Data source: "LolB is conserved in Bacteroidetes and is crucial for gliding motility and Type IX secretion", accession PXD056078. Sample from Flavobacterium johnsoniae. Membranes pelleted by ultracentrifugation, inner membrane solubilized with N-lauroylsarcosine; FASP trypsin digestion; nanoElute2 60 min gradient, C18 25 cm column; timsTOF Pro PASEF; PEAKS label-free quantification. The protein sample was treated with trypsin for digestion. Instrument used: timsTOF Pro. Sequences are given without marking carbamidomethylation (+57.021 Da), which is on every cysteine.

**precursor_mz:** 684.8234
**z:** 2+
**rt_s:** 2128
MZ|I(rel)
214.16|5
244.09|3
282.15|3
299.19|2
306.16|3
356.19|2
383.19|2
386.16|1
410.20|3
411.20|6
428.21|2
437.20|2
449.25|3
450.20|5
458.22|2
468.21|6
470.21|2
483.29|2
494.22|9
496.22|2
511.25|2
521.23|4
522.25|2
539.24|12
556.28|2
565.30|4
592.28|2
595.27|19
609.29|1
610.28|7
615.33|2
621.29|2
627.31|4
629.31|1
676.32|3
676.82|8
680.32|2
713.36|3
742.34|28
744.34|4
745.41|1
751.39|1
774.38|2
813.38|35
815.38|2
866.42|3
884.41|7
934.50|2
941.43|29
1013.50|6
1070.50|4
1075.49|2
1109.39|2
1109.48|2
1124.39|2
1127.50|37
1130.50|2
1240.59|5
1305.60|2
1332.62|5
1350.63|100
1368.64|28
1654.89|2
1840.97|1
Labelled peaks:
| m/z | ion |
|---|---|
| 214.16 | a2+ |
| 244.09 | int(GEG) |
| 306.16 | y2+ |
| 410.20 | b4-H2O+ |
| 428.21 | b4+ |
| 437.20 | y3+ |
| 468.21 | b5-NH3+ |
| 494.22 | y4+ |
| 539.24 | b6-NH3+ |
| 556.28 | b6+ |
| 595.27 | y5+ |
| 609.29 | b7-H2O+ |
| 610.28 | b7-NH3+ |
| 627.31 | b7+ |
| 676.32 | precursor-NH3++ |
| 742.34 | y6+ |
| 774.38 | b8+ |
| 813.38 | y7+ |
| 866.42 | y8-H2O+ |
| 884.41 | y8+ |
| 941.43 | y9+ |
| 1109.48 | y11-H2O+ |
| 1127.50 | y11+ |
| 1240.59 | y12+ |
| 1368.64 | precursor+ |
Hits: {"QIGEGAAFTGMMR": "99%"}
Modified residues: none | Elemental formula: C57H93N17O18S2 | Monoisotopic mass: 1367.6326 Da | Matched intensity: 56% | Backbone bonds with an ion: 10 of 12 | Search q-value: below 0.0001 | Neutral mass: 1367.632 Da | Stretches of unproven order: G3-E4, M12-R13
Likely also present: NQIFSVDPYTGK, 2+, precursor 684.85. Ions: b3+ 356.19, y5+ 565.30, y6+ 680.32, y9+ 1013.50